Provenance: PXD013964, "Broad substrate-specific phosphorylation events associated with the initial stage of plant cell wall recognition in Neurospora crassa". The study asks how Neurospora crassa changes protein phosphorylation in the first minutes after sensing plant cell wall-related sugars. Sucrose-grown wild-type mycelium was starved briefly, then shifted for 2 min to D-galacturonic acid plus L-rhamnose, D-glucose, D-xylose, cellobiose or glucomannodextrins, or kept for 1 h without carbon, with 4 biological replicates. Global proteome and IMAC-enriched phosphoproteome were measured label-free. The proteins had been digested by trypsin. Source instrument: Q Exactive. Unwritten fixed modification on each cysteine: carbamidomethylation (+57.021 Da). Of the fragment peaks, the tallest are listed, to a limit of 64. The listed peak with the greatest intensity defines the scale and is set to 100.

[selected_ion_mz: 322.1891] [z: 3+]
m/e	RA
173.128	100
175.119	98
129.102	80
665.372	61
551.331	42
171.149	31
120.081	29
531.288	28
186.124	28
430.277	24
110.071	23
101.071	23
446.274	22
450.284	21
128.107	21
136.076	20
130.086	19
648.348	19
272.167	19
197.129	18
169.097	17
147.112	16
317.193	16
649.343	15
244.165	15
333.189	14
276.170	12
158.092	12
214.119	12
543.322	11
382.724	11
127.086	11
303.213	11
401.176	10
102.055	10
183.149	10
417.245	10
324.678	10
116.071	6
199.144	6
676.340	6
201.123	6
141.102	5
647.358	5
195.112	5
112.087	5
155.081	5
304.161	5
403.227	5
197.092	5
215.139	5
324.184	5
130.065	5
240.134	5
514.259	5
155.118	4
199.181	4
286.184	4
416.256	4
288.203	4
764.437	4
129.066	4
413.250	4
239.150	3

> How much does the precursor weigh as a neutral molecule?
Neutral mass = 3 × (m/z − 1.00728) = 963.545 Da.

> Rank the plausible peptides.
1. TVVNTFKR: 99%

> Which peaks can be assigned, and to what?
imm. R-NH3 = 112.087, imm. F = 120.081, y1-NH3 = 158.092, internal VV-CO = 171.149, a2 = 173.128, y1 = 175.119, internal VN-CO = 186.124, internal VV = 199.144, b2 = 201.123, internal VN = 214.119, y4++ = 276.170, y2-NH3 = 286.184, y2 = 303.213, y5-H2O++ = 324.184, y5-NH3++ = 324.678, y5++ = 333.189, y6++ = 382.724, y3 = 450.284, y4 = 551.331, y5-H2O = 647.358, y5-NH3 = 648.348, y5 = 665.372, y6 = 764.437